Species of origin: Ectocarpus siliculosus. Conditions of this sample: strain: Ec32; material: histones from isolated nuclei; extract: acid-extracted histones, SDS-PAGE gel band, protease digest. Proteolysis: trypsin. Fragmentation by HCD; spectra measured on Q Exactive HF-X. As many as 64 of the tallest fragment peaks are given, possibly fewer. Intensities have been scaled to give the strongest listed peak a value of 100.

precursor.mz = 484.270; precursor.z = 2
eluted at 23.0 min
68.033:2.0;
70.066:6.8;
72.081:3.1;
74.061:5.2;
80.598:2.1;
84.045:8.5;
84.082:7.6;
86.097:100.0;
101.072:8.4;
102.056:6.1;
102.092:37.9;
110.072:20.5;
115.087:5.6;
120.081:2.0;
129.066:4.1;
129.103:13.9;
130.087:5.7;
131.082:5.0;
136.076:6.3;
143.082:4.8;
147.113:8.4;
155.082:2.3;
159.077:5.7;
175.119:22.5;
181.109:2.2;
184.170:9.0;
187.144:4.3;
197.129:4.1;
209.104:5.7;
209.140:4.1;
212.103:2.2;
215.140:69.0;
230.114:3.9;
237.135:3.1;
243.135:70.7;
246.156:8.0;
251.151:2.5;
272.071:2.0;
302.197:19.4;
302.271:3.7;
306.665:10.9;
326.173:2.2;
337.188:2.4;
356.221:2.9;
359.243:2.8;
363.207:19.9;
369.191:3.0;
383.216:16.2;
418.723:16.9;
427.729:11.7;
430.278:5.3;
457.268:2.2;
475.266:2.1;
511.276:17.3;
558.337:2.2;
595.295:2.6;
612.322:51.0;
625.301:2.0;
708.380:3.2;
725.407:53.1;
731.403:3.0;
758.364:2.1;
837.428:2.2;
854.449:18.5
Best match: IEITQHAR (99%)
Chemical formula: C41H70N14O13
Matched intensity: 74%
Bond coverage: 7 of 7
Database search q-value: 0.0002
Protein match: 60S ribosomal protein L37a (Esi_0185_0028, D7FP42)
Residues: 29-36
Taxon: Ectocarpus siliculosus
Precursor neutral mass: 966.525 Da
Marked peaks:
175.119,y1
246.156,y2
383.216,y3
511.276,y4
612.322,y5
306.665,y5^2+
725.407,y6
363.207,y6^2+
854.449,y7
427.729,y7^2+
243.135,b2
356.221,b3
457.268,b4
595.295,y5-17
708.380,y6-17
837.428,y7-17
418.723,y7-18^2+
215.140,a2
475.266,prec-18^2+
181.109,internal HA-28
209.104,internal HA
212.103,internal TQ-18
230.114,internal TQ
74.061,T immonium
84.045,E-18 immonium
86.097,L/I immonium
101.072,Q immonium
102.056,E immonium
110.072,H immonium